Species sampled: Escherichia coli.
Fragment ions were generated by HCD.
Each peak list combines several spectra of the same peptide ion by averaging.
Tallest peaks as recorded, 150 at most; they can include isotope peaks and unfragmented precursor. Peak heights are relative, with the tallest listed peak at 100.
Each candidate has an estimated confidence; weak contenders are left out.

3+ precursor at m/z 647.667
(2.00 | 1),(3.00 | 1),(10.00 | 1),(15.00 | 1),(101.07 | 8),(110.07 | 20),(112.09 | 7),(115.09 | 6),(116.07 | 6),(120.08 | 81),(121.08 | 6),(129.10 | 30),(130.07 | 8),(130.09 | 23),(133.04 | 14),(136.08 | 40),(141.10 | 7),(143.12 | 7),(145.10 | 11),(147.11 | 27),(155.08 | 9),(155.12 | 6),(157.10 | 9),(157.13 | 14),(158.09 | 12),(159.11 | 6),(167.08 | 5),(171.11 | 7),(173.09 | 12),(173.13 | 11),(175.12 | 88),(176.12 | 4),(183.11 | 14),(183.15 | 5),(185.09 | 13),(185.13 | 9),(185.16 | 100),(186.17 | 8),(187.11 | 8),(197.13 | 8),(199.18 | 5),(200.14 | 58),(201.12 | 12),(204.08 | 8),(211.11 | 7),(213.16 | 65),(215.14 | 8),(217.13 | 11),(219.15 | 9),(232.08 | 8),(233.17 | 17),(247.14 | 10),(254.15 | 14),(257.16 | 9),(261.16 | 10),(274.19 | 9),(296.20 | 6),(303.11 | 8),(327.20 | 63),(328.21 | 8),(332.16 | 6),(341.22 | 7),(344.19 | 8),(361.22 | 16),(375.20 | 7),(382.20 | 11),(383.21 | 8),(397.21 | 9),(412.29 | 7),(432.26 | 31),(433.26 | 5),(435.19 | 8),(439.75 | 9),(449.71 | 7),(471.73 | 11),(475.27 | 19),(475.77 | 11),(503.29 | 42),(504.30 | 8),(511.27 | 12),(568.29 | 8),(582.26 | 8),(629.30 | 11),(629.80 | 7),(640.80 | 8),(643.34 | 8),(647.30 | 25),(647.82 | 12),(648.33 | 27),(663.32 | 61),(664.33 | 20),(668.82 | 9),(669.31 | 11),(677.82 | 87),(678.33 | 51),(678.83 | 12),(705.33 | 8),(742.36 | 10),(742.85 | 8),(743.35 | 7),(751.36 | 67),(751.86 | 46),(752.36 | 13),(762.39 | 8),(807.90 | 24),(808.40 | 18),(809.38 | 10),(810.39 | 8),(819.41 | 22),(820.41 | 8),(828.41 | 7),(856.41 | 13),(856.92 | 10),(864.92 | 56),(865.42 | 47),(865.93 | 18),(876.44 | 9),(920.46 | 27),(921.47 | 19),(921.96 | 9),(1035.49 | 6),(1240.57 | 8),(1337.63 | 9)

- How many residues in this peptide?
  Residue count: 18.

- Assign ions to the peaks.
  a(2)+ at 185.16, y(1)+ at 175.12, y(13)++ at 677.82, imm. F at 120.08, y(14)++ at 751.36, b(2)+ at 213.16, b(3)+ at 327.20, y(6)+ at 663.32, y(16)++ at 864.92, y(13)++ isotope at 678.33, y(16)++ isotope at 865.42, y(14)++ isotope at 751.86, y(5)+ at 503.29, y(4)+ at 432.26, internal GV-CO at 129.10, y(9)+ at 920.46, y(15)++ at 807.90, y(8)+ at 819.41, y(6)+ isotope at 664.33, y(9)+ isotope at 921.47, y(16)++ 2nd isotope at 865.93, y(15)++ isotope at 808.40, internal IF-CO at 233.17, y(3)+ at 361.22, imm. C(cam) at 133.04, internal SI-H2O at 183.11, y(14)++ 2nd isotope at 752.36, y(16)-NH3++ at 856.41, internal PS at 185.09, y(13)++ 2nd isotope at 678.83, internal SI at 201.12, y(1)-NH3+ at 158.09, y(13)-NH3++ at 669.31, y(12)++ at 629.30, internal SI-CO at 173.13, y(16)-NH3++ isotope at 856.92, internal IF at 261.16, y(14)-H2O++ at 742.36, internal GV at 157.10, y(2)+ at 274.19, y(13)-H2O++ at 668.82, y(2)-NH3+ at 257.16, internal C[+57.0215]A at 232.08, internal C[+57.0215]AA at 303.11, y(3)-NH3+ at 344.19, internal PSID[+21.9819] at 435.19, y(14)-H2O++ isotope at 742.85, y(7)+ at 762.39, internal SV at 187.11, a(2)+ isotope at 186.17, y(5)+ isotope at 504.30, y(12)-NH3+ at 1240.57, b(3)+ isotope at 328.21, internal C[+57.0215]A-CO at 204.08, y(8)+ isotope at 820.41, y(12)++ isotope at 629.80, y(14)-H2O++ 2nd isotope at 743.35, internal NIF at 375.20, imm. R-NH3 at 112.09, internal LNI at 341.22, y(6)++ at 332.16, internal SV-CO at 159.11, imm. F isotope at 121.08, y(4)+ isotope at 433.26, internal PS-H2O at 167.08, y(1)+ isotope at 176.12

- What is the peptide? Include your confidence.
  VLNIFPSIDTGVC[+57.0215]AASVR, carrying a sodium ion in place of a proton (+21.982 Da) at an undetermined site
How sure: secure

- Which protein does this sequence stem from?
  Thiol peroxidase (tpx, P0A862), residues 49 to 66.

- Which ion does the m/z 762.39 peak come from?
  The peak at m/z 762.39 is assigned to y(7)+, which represents the last 7 residues (VCAASVR), charge 1+.

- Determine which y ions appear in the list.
  y1, y2, y3, y4, y5, y6, y7, y8, y9, y12, y13, y14, y15 and y16.

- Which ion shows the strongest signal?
  The m/z 185.16 peak is a(2)+, meaning the first 2 residues (VL), charge 1+, minus CO.